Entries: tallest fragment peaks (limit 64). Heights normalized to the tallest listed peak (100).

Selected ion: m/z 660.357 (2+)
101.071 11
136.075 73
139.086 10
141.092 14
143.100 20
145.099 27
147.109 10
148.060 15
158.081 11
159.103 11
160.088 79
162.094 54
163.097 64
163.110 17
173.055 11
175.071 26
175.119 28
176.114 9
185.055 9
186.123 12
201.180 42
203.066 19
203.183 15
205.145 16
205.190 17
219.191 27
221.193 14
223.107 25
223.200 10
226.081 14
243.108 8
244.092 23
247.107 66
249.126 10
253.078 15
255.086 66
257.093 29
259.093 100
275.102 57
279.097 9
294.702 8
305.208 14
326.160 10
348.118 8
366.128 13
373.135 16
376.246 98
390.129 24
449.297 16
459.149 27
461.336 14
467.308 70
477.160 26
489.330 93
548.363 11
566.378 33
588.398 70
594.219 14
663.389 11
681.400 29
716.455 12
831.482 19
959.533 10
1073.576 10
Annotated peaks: {"101.071": "imm(Q)", "148.060": "y1+", "305.208": "tag ion", "376.246": "b1+", "461.336": "a2+", "489.330": "b2+", "588.398": "b3+", "716.455": "b5+", "831.482": "b6+", "959.533": "b7+", "1073.576": "b8+"}
Best match: [iTRAQ8plex]-AIVAGDQNVE [0.99]
Chemical formula: C49[13C]7H94N15[15N]O20 | Intensity explained: 21% | Bonds covered: 8 of 9 | Source protein: Four and a half LIM domains protein 1 (FHL1, Q13642) | Position in protein: 107-116 | Precursor neutral mass: 1318.699 Da | Termini: one end was not made by the enzyme

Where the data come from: The material is from Homo sapiens. Recorded for this sample: material: uterosacral ligament connective tissue. Digestion was done with trypsin. What were the spectra measured on? Q Exactive.